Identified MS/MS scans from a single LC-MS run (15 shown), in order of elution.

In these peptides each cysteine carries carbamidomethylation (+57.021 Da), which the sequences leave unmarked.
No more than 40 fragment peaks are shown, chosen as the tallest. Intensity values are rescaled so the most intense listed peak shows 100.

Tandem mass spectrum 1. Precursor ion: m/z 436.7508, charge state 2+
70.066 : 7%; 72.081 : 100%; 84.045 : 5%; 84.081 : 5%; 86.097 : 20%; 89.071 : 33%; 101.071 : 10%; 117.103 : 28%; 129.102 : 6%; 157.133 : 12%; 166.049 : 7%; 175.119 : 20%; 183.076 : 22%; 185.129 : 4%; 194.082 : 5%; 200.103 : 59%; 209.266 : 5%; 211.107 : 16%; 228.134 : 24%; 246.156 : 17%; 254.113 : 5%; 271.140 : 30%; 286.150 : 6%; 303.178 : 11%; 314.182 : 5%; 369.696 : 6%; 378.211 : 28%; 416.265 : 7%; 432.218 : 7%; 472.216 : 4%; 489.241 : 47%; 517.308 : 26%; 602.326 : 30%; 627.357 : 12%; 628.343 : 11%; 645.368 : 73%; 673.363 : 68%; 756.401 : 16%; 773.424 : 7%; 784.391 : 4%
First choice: VQQTLQR (confidence 0.99)
Chemical formula: C36H65N13O12
Calculated mass: 871.4876 Da
Precursor mass error: -0.6 ppm
Matched intensity: 49%
Bonds covered: 6 of 6
Order not shown by the fragments: none
Fragment assignments: y1 = 175.12, y2 = 303.18, y3 = 416.27, y4 = 517.31, y5 = 645.37, y6 = 773.42, b2 = 228.13, y2-17 = 286.15, y5-18 = 627.36, y5-17 = 628.34, y5-18^2 = 314.18, y6-17 = 756.40, y6-18^2 = 378.21, b2-17 = 211.11, imm V = 72.08, imm Q-17 = 84.05, imm L/I = 86.10, imm Q = 101.07

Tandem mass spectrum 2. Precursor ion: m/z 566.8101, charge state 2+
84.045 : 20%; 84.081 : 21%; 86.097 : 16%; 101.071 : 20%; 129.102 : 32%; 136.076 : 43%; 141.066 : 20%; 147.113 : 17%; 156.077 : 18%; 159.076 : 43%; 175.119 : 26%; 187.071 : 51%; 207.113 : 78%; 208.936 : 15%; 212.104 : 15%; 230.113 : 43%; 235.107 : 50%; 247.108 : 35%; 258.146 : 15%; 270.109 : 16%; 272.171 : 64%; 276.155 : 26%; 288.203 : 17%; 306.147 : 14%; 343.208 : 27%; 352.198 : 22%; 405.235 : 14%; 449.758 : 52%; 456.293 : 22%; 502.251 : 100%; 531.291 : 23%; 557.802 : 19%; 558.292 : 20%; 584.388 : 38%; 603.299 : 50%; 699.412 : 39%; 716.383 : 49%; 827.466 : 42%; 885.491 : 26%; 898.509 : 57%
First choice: AYAQDKLAPR (confidence 0.99)
Chemical formula: C50H81N15O15
Calculated mass: 1131.6037 Da
Precursor mass error: +1.8 ppm
Matched intensity: 54%
Bonds covered: 9 of 9
Order not shown by the fragments: none
Fragment assignments: y1 = 175.12, y2 = 272.17, y3 = 343.21, y4 = 456.29, y5 = 584.39, y6 = 699.41, y7 = 827.47, y8 = 898.51, y8^2 = 449.76, y9^2 = 531.29, b2 = 235.11, b3 = 306.15, y7-18^2 = 405.24, a2 = 207.11, p-18^2 = 557.80, p-17^2 = 558.29, imm Q-17 = 84.05, imm K-17 = 84.08, imm L/I = 86.10, imm Q = 101.07, imm Y = 136.08

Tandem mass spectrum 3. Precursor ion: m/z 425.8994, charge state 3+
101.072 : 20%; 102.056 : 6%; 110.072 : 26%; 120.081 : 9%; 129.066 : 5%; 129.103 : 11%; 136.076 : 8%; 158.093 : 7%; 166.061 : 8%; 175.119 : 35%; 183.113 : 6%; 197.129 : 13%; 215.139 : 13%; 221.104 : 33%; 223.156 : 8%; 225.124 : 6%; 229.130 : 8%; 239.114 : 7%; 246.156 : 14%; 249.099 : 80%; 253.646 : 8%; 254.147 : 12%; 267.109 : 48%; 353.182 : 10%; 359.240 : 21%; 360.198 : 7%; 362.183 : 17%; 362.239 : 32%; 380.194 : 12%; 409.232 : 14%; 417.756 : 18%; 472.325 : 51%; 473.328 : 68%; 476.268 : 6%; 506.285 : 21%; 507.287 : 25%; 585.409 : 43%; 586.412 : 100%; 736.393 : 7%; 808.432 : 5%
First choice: ELQVAGATPPHR (confidence 0.90)
Chemical formula: C55H90N18O17
Calculated mass: 1274.6731 Da
Precursor mass error: +2.5 ppm
Matched intensity: 20%
Bonds covered: 3 of 11
Order not shown by the fragments: E1-T8, P10-H11
Fragment assignments: y1 = 175.12, y3 = 409.23, y4 = 506.29, y4^2 = 253.65, y1-17 = 158.09, b2-18 = 225.12, b3-18 = 353.18, a1 = 102.06, a2 = 215.14, imm Q = 101.07, imm H = 110.07
Apparently also in the isolation window: EHILLAR, charge 2, m/z 426.26; its peaks: y2 = 246.16, b2 = 267.11, y3 = 359.24, b3 = 380.19, y4 = 472.33, y5 = 585.41

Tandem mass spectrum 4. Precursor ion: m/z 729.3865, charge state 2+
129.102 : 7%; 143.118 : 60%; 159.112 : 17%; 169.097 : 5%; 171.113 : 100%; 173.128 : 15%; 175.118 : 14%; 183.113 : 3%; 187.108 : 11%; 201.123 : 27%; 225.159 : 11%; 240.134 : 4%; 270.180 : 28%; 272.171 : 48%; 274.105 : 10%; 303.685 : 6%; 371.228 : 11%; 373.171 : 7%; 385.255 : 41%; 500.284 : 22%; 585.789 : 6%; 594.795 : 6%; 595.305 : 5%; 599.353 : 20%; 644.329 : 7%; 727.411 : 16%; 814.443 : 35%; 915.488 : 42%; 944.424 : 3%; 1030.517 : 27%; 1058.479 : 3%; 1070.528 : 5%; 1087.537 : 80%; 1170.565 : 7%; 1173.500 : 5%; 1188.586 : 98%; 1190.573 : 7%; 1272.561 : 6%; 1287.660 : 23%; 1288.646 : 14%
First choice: AVVTGDTSQVDLPR (confidence 0.99)
Chemical formula: C61H104N18O23
Calculated mass: 1456.7522 Da
Precursor mass error: +4.3 ppm
Matched intensity: 87%
Bonds covered: 12 of 13
Order not shown by the fragments: A1-V2
Fragment assignments: y1 = 175.12, y2 = 272.17, y3 = 385.26, y4 = 500.28, y5 = 599.35, y6 = 727.41, y7 = 814.44, y8 = 915.49, y9 = 1030.52, y10 = 1087.54, y11 = 1188.59, y11^2 = 594.80, y12 = 1287.66, b2 = 171.11, b3 = 270.18, b4 = 371.23, b7 = 644.33, y11-18 = 1170.57, y11-18^2 = 585.79, a2 = 143.12, internal VT-28 = 173.13, internal VT-18 = 183.11, internal VT = 201.12, internal TGD = 274.11, internal VTGD = 373.17

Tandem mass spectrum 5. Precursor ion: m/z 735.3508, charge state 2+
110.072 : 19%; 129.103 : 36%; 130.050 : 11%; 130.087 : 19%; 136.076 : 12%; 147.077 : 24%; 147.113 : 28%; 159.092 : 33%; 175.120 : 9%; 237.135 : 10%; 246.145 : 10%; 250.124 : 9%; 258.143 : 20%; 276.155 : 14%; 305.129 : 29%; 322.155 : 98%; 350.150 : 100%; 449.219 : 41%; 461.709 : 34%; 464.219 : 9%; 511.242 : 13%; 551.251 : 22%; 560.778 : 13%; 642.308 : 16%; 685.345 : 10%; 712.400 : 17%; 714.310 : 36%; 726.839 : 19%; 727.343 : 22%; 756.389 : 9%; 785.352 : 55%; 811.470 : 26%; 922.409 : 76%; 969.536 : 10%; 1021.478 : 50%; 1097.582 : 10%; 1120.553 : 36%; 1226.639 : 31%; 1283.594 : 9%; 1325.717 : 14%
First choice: WYVVHAYSGMEK (confidence 0.99)
Chemical formula: C69H96N16O18S
Calculated mass: 1468.6809 Da
Precursor mass error: +4.2 ppm
Matched intensity: 80%
Bonds covered: 10 of 11
Order not shown by the fragments: G9-M10
Fragment assignments: y1 = 147.11, y2 = 276.16, y4 = 464.22, y5 = 551.25, y6 = 714.31, y7 = 785.35, y8 = 922.41, y8^2 = 461.71, y9 = 1021.48, y9^2 = 511.24, y10 = 1120.55, y10^2 = 560.78, y11^2 = 642.31, b2 = 350.15, b3 = 449.22, b5 = 685.35, b6 = 756.39, y1-18 = 129.10, y1-17 = 130.09, y2-18 = 258.14, a2 = 322.16, p-17^2 = 726.84, internal VH = 237.14, imm H = 110.07, imm Y = 136.08, imm W = 159.09, p-17^2 iso1 = 727.34

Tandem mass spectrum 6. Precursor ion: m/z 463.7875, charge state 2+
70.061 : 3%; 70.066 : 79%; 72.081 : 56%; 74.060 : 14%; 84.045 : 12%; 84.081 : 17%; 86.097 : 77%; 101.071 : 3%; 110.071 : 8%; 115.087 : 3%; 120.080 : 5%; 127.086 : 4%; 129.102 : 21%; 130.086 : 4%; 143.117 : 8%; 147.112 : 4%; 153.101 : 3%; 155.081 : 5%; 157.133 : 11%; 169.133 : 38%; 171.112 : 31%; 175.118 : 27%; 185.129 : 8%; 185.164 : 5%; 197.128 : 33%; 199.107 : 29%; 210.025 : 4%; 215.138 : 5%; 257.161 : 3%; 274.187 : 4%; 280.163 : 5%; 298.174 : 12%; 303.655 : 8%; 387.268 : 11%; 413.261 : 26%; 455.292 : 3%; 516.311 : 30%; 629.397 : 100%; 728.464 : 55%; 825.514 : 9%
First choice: TPVIEIVR (confidence 0.99)
Chemical formula: C42H75N11O12
Calculated mass: 925.5597 Da
Precursor mass error: +0.8 ppm
Matched intensity: 83%
Bonds covered: 7 of 7
Order not shown by the fragments: none
Fragment assignments: y1 = 175.12, y2 = 274.19, y3 = 387.27, y4 = 516.31, y5 = 629.40, y6 = 728.46, y7 = 825.51, y7^2 = 413.26, b2 = 199.11, b3 = 298.17, y2-17 = 257.16, b3-18 = 280.16, a1 = 74.06, a2 = 171.11, internal PV-28 = 169.13, internal PV = 197.13, imm P = 70.07, imm V = 72.08, imm E-18 = 84.05, imm L/I = 86.10

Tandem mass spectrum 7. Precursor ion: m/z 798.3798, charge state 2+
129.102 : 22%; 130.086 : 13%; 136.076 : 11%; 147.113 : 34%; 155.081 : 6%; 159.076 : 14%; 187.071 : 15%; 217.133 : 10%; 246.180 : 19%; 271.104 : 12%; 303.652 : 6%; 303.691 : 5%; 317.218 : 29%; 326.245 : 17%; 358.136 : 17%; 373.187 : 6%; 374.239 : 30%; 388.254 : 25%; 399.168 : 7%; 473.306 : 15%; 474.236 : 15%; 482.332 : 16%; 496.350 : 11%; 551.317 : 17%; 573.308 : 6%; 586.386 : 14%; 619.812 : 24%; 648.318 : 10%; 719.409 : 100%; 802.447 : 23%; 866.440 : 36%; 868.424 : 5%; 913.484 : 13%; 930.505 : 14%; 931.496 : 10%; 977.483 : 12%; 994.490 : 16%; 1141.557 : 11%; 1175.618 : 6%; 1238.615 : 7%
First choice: DANGPFQM(ox)PAYAAVK (confidence 0.98)
Chemical formula: C71H106N18O22S
Calculated mass: 1594.7450 Da
Precursor mass error: +0.0 ppm
Matched intensity: 73%
Bonds covered: 12 of 14
Order not shown by the fragments: D1-A2, P9-A10
Fragment assignments: y1 = 147.11, y2 = 246.18, y3 = 317.22, y4 = 388.25, y5 = 551.32, y7 = 719.41, y8 = 866.44, y9 = 994.49, y10 = 1141.56, y11 = 1238.62, y11^2 = 619.81, y12^2 = 648.32, b2 = 187.07, b4 = 358.14, y1-18 = 129.10, y1-17 = 130.09, y8-64 = 802.45, y9-64 = 930.51, y9-17 = 977.48, a2 = 159.08, internal GP = 155.08, internal PFQ = 373.19, internal PAYAA = 474.24, imm Y = 136.08

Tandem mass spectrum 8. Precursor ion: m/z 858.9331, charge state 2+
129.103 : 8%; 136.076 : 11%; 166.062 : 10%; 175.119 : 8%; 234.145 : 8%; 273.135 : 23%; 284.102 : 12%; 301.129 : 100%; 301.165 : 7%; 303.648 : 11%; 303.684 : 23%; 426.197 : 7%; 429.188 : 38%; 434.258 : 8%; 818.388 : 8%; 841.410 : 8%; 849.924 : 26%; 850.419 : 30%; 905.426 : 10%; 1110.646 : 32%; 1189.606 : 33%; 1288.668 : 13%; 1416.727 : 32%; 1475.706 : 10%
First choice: YHQVTLSQYYSLSK (confidence 0.90)
Chemical formula: C79H117N19O24
Calculated mass: 1715.8519 Da
Precursor mass error: -0.1 ppm
Matched intensity: 69%
Bonds covered: 5 of 13
Order not shown by the fragments: Y1-H2, T5-Y10, S11-L12, S13-K14
Fragment assignments: y2 = 234.15, y4 = 434.26, y10 = 1189.61, y11 = 1288.67, y12 = 1416.73, b2 = 301.13, b3 = 429.19, y1-18 = 129.10, a2 = 273.14, p-18^2 = 849.92, p-17^2 = 850.42, imm Y = 136.08

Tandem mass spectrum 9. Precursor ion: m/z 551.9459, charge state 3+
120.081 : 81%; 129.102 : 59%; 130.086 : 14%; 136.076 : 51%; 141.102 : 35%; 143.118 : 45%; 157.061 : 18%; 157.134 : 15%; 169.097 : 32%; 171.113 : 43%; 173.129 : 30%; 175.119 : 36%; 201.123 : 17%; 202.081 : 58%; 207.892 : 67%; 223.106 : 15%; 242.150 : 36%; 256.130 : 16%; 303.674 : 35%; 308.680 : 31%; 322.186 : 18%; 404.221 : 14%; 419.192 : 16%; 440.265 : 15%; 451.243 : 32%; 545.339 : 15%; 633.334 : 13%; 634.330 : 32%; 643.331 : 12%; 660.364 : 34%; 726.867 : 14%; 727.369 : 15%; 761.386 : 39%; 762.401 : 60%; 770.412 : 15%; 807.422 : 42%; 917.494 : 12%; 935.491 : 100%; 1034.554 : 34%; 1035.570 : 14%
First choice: SNPASYVGAFDEIRK (confidence 0.90)
Chemical formula: C73H112N20O24
Calculated mass: 1652.8158 Da
Precursor mass error: +0.0 ppm
Matched intensity: 51%
Bonds covered: 6 of 14
Order not shown by the fragments: S1-N2, P3-Y6, G8-A9, E12-K15
Fragment assignments: y4 = 545.34, y5 = 660.36, y6 = 807.42, y6^2 = 404.22, y8 = 935.49, y9 = 1034.55, y13^2 = 726.87, b2 = 202.08, y1-18 = 129.10, y1-17 = 130.09, y5-17 = 643.33, y8-18 = 917.49, internal PA-28 = 141.10, internal PA = 169.10, internal PAS = 256.13, internal PASY = 419.19, imm F = 120.08, imm Y = 136.08, y13^2 iso1 = 727.37

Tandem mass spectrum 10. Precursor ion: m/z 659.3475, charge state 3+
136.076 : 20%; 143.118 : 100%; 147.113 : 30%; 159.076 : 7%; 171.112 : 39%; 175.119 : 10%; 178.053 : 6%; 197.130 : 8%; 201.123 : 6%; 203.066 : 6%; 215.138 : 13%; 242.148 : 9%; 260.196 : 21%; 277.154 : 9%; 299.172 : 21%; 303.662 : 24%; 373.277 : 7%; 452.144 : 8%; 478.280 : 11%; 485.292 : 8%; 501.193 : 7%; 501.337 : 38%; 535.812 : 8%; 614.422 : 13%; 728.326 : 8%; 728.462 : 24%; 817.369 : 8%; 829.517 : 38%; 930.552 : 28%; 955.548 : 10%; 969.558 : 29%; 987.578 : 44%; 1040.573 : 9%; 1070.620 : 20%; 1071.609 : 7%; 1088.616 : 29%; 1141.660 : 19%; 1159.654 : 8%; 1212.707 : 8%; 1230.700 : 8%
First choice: GLQSDSSAAATGTTNLGALLK (confidence 0.99)
Chemical formula: C82H142N24O32
Calculated mass: 1975.0222 Da
Precursor mass error: -0.8 ppm
Matched intensity: 81%
Bonds covered: 14 of 20
Order not shown by the fragments: G1-L2, S4-A8, G17-A18
Fragment assignments: y1 = 147.11, y2 = 260.20, y3 = 373.28, y5 = 501.34, y6 = 614.42, y7 = 728.46, y8 = 829.52, y9 = 930.55, y10 = 987.58, y11 = 1088.62, y12 = 1159.65, y13 = 1230.70, b2 = 171.11, b3 = 299.17, b9 = 817.37, y10-18 = 969.56, y10-18^2 = 485.29, y11-18 = 1070.62, y11-17 = 1071.61, y11-18^2 = 535.81, y12-18 = 1141.66, y13-18 = 1212.71, b8-18 = 728.33, a2 = 143.12, internal SA = 159.08, internal SD = 203.07, internal LQ = 242.15

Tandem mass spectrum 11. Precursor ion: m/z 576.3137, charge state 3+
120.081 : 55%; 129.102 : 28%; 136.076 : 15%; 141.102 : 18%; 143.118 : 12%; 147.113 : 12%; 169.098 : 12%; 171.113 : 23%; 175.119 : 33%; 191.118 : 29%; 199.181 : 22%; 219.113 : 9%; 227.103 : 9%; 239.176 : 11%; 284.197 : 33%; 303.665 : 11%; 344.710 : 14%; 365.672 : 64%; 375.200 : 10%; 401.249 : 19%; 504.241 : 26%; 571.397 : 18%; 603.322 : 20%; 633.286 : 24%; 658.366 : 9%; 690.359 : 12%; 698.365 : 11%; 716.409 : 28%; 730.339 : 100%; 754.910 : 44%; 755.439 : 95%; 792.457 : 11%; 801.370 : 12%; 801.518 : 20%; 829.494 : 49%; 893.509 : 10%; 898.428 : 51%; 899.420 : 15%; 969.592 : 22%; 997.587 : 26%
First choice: AFLDRLLPAPEEAER (confidence 0.99)
Chemical formula: C77H123N21O24
Calculated mass: 1725.9050 Da
Precursor mass error: +8.3 ppm
Matched intensity: 63%
Bonds covered: 11 of 14
Order not shown by the fragments: A1-F2, D4-R5, A13-E14
Fragment assignments: y1 = 175.12, y3 = 375.20, y4 = 504.24, y5 = 633.29, y6 = 730.34, y6^2 = 365.67, y7 = 801.37, y8 = 898.43, y12^2 = 698.37, y13^2 = 754.91, b2 = 219.11, b5 = 603.32, b6 = 716.41, b7 = 829.49, b9 = 997.59, a2 = 191.12, a9 = 969.59, internal PA-28 = 141.10, internal PA = 169.10, internal PE = 227.10, imm F = 120.08

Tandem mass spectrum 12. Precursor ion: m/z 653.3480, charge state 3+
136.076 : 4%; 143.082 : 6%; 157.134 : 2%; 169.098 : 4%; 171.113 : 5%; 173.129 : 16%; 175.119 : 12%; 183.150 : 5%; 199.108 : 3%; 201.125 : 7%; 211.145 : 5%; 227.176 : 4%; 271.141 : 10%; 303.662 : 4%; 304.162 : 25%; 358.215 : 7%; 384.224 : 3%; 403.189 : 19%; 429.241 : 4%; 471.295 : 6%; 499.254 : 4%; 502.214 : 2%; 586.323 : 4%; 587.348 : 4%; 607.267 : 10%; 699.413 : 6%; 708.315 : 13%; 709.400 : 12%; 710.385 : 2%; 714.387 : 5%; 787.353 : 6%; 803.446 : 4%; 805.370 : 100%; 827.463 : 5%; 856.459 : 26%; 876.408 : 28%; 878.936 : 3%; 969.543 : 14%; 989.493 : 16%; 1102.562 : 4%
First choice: AAQIDPIFLLAPTSTDER (confidence 0.99)
Chemical formula: C87H140N22O29
Calculated mass: 1957.0157 Da
Precursor mass error: +3.3 ppm
Matched intensity: 80%
Bonds covered: 12 of 17
Order not shown by the fragments: P6-F8, S14-D16
Fragment assignments: y1 = 175.12, y2 = 304.16, y5 = 607.27, y6 = 708.32, y7 = 805.37, y7^2 = 403.19, y8 = 876.41, y9 = 989.49, b2 = 143.08, b3 = 271.14, b4 = 384.22, b5 = 499.25, b8 = 856.46, b9 = 969.54, y7-18 = 787.35, internal AP = 169.10, internal PT-28 = 171.11, internal PI-28 = 183.15, internal PT = 199.11, internal PI = 211.15, internal LL = 227.18, internal PIF = 358.22, internal PIFL = 471.30, internal PTSTD = 502.21

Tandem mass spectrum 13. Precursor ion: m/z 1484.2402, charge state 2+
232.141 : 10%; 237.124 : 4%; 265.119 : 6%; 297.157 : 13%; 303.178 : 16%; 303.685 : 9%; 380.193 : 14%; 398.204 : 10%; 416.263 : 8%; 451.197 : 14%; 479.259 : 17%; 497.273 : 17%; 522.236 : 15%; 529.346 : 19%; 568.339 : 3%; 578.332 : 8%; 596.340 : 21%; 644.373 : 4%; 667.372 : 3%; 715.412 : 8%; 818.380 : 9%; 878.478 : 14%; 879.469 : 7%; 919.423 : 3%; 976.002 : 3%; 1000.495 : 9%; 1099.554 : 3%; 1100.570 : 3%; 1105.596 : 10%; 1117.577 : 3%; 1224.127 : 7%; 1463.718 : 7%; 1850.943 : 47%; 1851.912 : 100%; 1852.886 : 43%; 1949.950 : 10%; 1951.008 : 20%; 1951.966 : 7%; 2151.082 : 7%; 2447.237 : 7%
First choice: TYWAPAGATVVPYQNQDQVYADLIAGR (confidence 0.99)
Chemical formula: C135H199N35O41
Calculated mass: 2966.4563 Da
Precursor mass error: +3.2 ppm
Matched intensity: 36%
Bonds covered: 14 of 26
Order not shown by the fragments: T1-Y2, P5-A8, P12-D17, Q18-V19, G26-R27
Fragment assignments: y2 = 232.14, y3 = 303.18, y4 = 416.26, y5 = 529.35, y6 = 644.37, y7 = 715.41, y8 = 878.48, y10 = 1105.60, b2 = 265.12, b3 = 451.20, b4 = 522.24, b8 = 818.38, b9 = 919.42, b11 = 1117.58, b10-18 = 1000.50, b11-18 = 1099.55, a2 = 237.12, internal APAG = 297.16, internal PAGAT = 398.20, internal PAGATV = 497.27

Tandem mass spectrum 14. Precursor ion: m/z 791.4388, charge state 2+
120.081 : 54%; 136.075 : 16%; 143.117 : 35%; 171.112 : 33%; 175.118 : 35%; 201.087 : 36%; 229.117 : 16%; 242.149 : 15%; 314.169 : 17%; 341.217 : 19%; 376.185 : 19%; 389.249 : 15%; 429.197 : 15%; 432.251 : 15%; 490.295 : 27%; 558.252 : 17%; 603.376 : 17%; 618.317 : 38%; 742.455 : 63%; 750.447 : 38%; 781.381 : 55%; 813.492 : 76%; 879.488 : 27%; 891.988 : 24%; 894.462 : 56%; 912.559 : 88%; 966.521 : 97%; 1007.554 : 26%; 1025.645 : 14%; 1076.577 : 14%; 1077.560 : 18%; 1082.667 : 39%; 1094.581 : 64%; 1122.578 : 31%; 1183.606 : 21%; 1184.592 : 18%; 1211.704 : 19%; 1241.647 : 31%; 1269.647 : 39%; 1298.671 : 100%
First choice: GLIGFQSEFLTLTR (confidence 0.99)
Chemical formula: C73H116N18O21
Calculated mass: 1580.8562 Da
Precursor mass error: +4.3 ppm
Matched intensity: 45%
Bonds covered: 11 of 13
Order not shown by the fragments: G1-L2, L12-T13
Fragment assignments: y1 = 175.12, y3 = 389.25, y4 = 490.30, y5 = 603.38, y6 = 750.45, y7 = 879.49, y8 = 966.52, y9 = 1094.58, y10 = 1241.65, y11 = 1298.67, b2 = 171.11, b4 = 341.22, y9-18 = 1076.58, y9-17 = 1077.56, a2 = 143.12, imm F = 120.08
Apparently also in the isolation window: EAIFDILYGEGISR, charge 2, m/z 791.91; its peaks: b2 = 201.09, b3 = 314.17, y4 = 432.25, y6 = 618.32, y7 = 781.38, y8 = 894.46, y10 = 1122.58, y11 = 1269.65

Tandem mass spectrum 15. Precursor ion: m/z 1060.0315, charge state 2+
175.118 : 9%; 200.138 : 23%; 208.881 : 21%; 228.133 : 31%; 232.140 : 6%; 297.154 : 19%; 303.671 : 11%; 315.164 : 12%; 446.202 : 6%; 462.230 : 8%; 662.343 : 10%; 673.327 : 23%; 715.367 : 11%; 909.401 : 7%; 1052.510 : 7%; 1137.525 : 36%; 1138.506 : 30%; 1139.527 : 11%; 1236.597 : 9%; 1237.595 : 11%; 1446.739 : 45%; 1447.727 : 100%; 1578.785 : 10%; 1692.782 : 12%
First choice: NISLNMPLVSAAMDTVTEGR (confidence 0.90)
Chemical formula: C88H151N25O31S2
Calculated mass: 2118.0449 Da
Precursor mass error: +1.7 ppm
Matched intensity: 53%
Bonds covered: 9 of 19
Order not shown by the fragments: N1-I2, L4-M6, P7-L8, S10-D14, T15-V16, T17-E18
Fragment assignments: y1 = 175.12, y2 = 232.14, y4 = 462.23, y6 = 662.34, y11 = 1137.53, y12 = 1236.60, y14 = 1446.74, b2 = 228.13, b3 = 315.16, b6 = 673.33, b3-18 = 297.15, a2 = 200.14, internal SLNM = 446.20, y12 iso1 = 1237.60

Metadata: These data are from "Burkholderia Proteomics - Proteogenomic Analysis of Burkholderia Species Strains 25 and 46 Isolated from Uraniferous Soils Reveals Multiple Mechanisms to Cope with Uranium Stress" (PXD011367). The sample derives from Burkholderia sp. H5.7(2011). Recorded for this sample: strain: SRS-46; genome: SAMN08567954; material: cells; treatment: uranyl nitrate; dose: 1000 µM uranium; time: 1 day; medium: 4 M medium with 0.04% yeast extract. Enzyme: trypsin. The instrument was Q Exactive.